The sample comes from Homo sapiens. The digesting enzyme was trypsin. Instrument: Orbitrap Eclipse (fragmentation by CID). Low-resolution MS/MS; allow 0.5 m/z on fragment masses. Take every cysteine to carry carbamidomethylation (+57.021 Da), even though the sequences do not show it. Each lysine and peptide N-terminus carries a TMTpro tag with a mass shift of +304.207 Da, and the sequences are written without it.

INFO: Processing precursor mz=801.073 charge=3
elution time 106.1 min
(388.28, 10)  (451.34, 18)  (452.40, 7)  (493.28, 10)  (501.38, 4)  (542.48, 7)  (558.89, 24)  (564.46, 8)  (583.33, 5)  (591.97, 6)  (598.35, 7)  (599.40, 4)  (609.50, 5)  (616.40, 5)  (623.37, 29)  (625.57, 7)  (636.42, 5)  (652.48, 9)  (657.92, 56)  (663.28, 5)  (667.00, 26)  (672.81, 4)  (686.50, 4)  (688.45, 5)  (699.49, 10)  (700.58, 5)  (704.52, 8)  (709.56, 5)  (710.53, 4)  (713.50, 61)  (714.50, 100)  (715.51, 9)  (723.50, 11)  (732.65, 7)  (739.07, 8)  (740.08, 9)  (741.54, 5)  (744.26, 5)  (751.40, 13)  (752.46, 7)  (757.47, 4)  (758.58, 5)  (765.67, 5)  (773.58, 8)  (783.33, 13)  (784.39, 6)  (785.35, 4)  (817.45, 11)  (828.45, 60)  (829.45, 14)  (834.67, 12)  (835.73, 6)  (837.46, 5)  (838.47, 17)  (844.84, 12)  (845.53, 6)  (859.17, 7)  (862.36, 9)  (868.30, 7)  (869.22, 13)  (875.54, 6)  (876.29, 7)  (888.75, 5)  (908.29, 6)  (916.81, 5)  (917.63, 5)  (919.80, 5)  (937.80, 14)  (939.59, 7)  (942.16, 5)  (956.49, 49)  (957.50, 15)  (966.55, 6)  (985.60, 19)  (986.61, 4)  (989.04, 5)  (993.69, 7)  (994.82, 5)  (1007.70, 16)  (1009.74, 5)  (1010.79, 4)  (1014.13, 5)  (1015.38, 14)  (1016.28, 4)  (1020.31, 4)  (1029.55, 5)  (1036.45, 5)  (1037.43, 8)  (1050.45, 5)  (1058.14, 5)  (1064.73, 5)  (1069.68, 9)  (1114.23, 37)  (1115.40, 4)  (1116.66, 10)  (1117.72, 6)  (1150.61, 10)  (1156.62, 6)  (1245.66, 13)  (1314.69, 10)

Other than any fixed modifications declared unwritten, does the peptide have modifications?
No, there is none to report.

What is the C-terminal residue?
Residue: arginine (R).

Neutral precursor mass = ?
The calculation (m/z − 1.00728) × 3 returns 2400.197 Da.

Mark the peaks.
y3+ (388.28), b6++ (493.28), y4+ (501.38), y5-H2O+ (598.35), y5+ (616.40), b8++ (623.37), b3+ (652.48), b9-H2O++ (657.92), b9++ (667.00), y6+ (713.50), b10-H2O++ (714.50), b10++ (723.50), y13-H2O++ (773.58), y7+ (828.45), y7+ 13C (829.45), b5+ (838.47), b12++ (844.84), y15++ (875.54), y8+ (956.49), y8+ 13C (957.50), b6+ (985.60), b6+ 13C (986.61), b15++ (1007.70), y9+ (1069.68), b17++ (1114.23), b7+ (1116.66), b7+ 13C (1117.72), y10+ (1156.62), b8+ (1245.66), b9-H2O+ (1314.69)

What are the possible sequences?
- SFIGEFMESLQDPDLNVR, high, 99%

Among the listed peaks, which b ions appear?
b3, b5, b6, b7, b8, b9, b10, b12, b15 and b17.

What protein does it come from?
Cullin-associated NEDD8-dissociated protein 2 (CAND2, O75155), residues 1011 to 1028.

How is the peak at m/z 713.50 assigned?
m/z 713.50 is due to y6+, that is, the last 6 residues (PDLNVR), charge 1+.